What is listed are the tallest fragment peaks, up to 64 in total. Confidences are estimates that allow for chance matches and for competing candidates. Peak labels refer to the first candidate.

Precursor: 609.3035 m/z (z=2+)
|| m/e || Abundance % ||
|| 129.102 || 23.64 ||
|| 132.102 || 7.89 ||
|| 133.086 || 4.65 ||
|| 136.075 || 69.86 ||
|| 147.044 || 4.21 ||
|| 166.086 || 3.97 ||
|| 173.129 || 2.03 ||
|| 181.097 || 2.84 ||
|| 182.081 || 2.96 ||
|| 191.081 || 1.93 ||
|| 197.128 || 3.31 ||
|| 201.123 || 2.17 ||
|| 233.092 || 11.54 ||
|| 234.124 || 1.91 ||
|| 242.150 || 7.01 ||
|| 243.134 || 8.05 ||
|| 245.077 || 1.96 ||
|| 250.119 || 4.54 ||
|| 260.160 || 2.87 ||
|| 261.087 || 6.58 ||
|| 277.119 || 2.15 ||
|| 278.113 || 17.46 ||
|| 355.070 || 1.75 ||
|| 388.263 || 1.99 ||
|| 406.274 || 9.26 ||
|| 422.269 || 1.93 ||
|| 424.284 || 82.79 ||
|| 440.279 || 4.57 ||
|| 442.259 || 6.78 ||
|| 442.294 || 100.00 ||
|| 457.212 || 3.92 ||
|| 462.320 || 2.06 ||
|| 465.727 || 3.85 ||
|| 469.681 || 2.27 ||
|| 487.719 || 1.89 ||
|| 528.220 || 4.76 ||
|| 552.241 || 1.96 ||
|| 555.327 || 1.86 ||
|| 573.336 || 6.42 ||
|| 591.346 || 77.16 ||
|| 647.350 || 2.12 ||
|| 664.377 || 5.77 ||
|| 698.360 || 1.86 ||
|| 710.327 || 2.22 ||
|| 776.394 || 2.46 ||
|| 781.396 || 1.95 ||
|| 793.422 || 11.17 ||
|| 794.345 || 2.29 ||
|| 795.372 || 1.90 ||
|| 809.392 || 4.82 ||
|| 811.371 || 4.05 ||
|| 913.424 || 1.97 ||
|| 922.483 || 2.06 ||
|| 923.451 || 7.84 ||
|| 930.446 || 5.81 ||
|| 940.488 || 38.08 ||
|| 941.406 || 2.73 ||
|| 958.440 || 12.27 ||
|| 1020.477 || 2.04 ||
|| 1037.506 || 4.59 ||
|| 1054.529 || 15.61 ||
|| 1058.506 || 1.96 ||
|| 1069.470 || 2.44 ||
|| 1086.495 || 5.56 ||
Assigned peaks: 132.102 y1; 260.160 y2; 664.377 y5; 793.422 y6; 940.488 y7; 1054.529 y8; 278.113 b2; 710.327 b5; 811.371 b6; 958.440 b7; 1086.495 b8; 242.150 y2-18; 243.134 y2-17; 647.350 y5-17; 776.394 y6-17; 922.483 y7-18; 1037.506 y8-17; 261.087 b2-17; 794.345 b6-17; 941.406 b7-17; 1069.470 b8-17; 250.119 a2; 930.446 a7; 1058.506 a8; 136.075 imm Y
Possible peptides:
* YNFERTFQL (0.99)
PTMs: none; Chemical formula: C57H80N14O16; Calculated mass: 1216.5877 Da; Precursor mass error: +3.9 ppm; Bond coverage: 8 of 8; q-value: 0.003; Protein's organism: Homo sapiens; Observed mass: 1216.592 Da; Stretches of unproven order: none

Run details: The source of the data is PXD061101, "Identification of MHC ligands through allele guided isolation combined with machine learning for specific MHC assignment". The sample is from Homo sapiens. Sample conditions: strain: LP-1; material: cell line MHC class I immunopeptides; extract: 35% acetonitrile C18 elution. Note that the peptides were measured with no protease digestion. Fragmentation: HCD; instrument: Q Exactive.